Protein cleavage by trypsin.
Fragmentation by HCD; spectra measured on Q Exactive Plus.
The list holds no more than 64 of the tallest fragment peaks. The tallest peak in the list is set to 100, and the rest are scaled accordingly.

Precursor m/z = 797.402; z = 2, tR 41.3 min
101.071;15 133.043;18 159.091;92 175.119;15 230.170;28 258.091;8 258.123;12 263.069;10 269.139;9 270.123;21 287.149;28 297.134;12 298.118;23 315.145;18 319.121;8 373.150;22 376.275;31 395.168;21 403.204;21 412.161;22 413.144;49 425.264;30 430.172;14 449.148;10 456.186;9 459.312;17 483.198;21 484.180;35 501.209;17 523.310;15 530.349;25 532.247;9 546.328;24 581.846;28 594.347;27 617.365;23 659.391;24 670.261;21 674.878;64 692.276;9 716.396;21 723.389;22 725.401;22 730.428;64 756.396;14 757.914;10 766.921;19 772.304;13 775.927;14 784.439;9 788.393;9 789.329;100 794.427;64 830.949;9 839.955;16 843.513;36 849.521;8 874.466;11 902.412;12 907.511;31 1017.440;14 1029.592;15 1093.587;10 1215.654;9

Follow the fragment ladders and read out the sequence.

The 2+ precursor at m/z 797.402 corresponds to a neutral mass of 1592.789 Da.

Beginning at water plus a proton (19.018), read the y ions from the C-terminus:
y1 376.275: +357.257 = K(+229.16)
y2 523.310: +147.035 = M(+15.99)
y3 594.347: +71.037 = A
y4 723.389: +129.042 = E
y5 794.427: +71.038 = A
y6 907.511: +113.084 = L/I
y7 1093.587: +186.076 = W
Subtract the last y ion from the whole peptide (MH+): 500.21 = a gap, left open

With a proton (1.007) as the starting point, the b ladder from the N-terminus reads:
b2 315.145: +314.138 = a mass that would fit Q + W
b3 430.172: +115.027 = D
b4 501.209: +71.037 = A

Partial sequence: [gap 314.138]DAWLAEAM(ox)K(tmt). Any L could be I.

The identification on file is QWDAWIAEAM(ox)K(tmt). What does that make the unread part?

314.138 Da is QW, whose residues add up to 314.138.
Peptide mass: 1592.786 Da (calculated).

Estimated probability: 99%
Interpreted peaks:
- 101.071: a1
- 159.091: imm(W)
- 230.170: tag ion
- 287.149: a2
- 297.134: b2-H2O
- 298.118: b2-NH3
- 315.145: b2
- 373.150: int. WDA
- 376.275: y1
- 412.161: b3-H2O
- 413.144: b3-NH3
- 430.172: b3
- 459.312: y2-CH4SO
- 483.198: b4-H2O
- 484.180: b4-NH3
- 501.209: b4
- 523.310: y2
- 530.349: y3-CH4SO
- 594.347: y3
- 659.391: y4-CH4SO
- 670.261: b5-NH3
- 723.389: y4
- 730.428: y5-CH4SO
- 788.393: parent-H2O²⁺
- 794.427: y5
- 843.513: y6-CH4SO
- 907.511: y6
- 1029.592: y7-CH4SO
- 1093.587: y7
- 1215.654: y9-CH4SO